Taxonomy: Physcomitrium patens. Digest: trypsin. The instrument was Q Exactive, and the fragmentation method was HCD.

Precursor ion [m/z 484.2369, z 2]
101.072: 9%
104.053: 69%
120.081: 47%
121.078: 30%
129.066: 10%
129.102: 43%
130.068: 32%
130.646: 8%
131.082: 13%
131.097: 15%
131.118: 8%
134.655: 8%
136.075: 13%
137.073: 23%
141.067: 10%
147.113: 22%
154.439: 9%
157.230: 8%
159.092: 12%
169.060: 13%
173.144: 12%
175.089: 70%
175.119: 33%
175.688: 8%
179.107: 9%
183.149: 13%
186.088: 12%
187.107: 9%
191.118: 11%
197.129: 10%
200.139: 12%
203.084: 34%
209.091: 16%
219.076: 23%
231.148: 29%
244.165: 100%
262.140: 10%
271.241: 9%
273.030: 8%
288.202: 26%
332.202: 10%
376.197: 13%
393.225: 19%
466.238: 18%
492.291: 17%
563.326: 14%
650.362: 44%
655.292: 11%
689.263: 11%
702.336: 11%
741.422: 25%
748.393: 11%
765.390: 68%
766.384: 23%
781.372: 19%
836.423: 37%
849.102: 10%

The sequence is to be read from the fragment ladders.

The uncharged mass of the precursor at m/z 484.2369 (2+) is 966.459 Da.

y ions in order from the C-terminus, measured from water plus a proton (19.018):
y1 175.119: +156.101 = R
y3 393.225: +218.106 = a gap consistent with A + F
y4 492.291: +99.066 = V
y5 563.326: +71.035 = A
y6 650.362: +87.036 = S
y7 765.390: +115.028 = D
y8 836.423: +71.033 = A
Gap between the last y ion and the whole peptide (MH+): 131.04 = M

Sequence with mass gaps: MADSAV[gap 218.106]R.

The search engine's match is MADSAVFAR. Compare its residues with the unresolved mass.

The gap of 218.106 is FA, calculated 218.106.
Calculated mass 966.459 Da; observed 966.459 Da.

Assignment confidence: 99%
Fragment annotation:
  104.05 imm(M)
  120.08 imm(F)
  175.09 a(2)
  175.12 y(1)
  203.08 b(2)
  376.20 y(3)-NH3
  393.23 y(3)
  492.29 y(4)
  563.33 y(5)
  650.36 y(6)
  765.39 y(7)
  836.42 y(8)